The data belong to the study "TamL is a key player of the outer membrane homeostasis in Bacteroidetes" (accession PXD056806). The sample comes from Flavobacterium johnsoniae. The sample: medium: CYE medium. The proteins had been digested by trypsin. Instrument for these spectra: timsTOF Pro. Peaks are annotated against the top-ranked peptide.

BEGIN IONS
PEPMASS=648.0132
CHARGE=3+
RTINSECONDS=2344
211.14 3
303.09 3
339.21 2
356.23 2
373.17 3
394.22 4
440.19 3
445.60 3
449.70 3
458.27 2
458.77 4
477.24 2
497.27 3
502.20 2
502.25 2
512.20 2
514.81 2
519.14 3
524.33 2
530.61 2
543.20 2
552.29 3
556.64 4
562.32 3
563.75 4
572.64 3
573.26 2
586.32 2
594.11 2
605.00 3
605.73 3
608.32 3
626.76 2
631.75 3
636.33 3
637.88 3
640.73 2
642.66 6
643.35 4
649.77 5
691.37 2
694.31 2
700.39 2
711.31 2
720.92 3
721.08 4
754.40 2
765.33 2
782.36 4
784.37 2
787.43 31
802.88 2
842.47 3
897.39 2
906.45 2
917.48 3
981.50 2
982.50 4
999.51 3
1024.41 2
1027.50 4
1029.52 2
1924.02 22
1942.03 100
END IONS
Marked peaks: y7 = 787.43, y7++ = 394.22, y8++ = 458.27, y9++ = 514.81, y13++ = 720.92, y15++ = 842.47, y16+++ = 605.00, b9 = 1027.50, b7-H2O = 782.36, b8-NH3 = 897.39, a9 = 999.51, prec = 1942.03
Interpretation: EEDKNLANIKPLETTAR
Reliability: 90%
Modified residues: none; Molecular formula: C82H140N24O30; Precursor mass error: +0.5 ppm; Explained intensity: 49%; Cleavages seen: 6 of 16; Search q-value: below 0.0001; Observed mass: 1941.018 Da